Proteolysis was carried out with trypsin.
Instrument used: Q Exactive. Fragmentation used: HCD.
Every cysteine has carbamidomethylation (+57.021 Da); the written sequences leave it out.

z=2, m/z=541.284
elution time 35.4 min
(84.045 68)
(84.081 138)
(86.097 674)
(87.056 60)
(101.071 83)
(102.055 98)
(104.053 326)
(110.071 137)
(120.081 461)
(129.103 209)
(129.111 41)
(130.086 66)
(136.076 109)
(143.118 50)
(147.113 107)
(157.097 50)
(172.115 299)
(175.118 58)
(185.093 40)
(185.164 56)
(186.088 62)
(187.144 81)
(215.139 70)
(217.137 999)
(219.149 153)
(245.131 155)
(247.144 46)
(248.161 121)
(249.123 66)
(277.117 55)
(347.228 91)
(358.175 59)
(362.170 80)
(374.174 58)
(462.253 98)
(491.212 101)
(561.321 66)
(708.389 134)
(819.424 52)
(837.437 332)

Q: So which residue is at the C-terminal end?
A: K = lysine.

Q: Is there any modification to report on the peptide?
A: None.

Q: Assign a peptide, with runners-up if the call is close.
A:
  MIEFVDVTK, probability 0.99

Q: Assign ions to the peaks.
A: 147.113 y1 | 248.161 y2 | 347.228 y3 | 462.253 y4 | 561.321 y5 | 708.389 y6 | 837.437 y7 | 245.131 b2 | 374.174 b3 | 129.103 y1-H2O | 130.086 y1-NH3 | 819.424 y7-H2O | 217.137 a2 | 219.149 int. FV-CO | 247.144 int. FV | 249.123 int. EF-CO | 277.117 int. EF | 362.170 int. FVD | 491.212 int. EFVD | 84.045 immonium E-H2O | 84.081 immonium K-NH3 | 86.097 immonium L/I | 102.055 immonium E | 104.053 immonium M | 120.081 immonium F

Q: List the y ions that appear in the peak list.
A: y1, y2, y3, y4, y5, y6 and y7.

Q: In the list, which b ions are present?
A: b2 and b3.

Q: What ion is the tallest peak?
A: m/z 217.137 is due to a2, that is, the first 2 residues (MI), charge 1+, minus CO.

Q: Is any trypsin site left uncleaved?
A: No.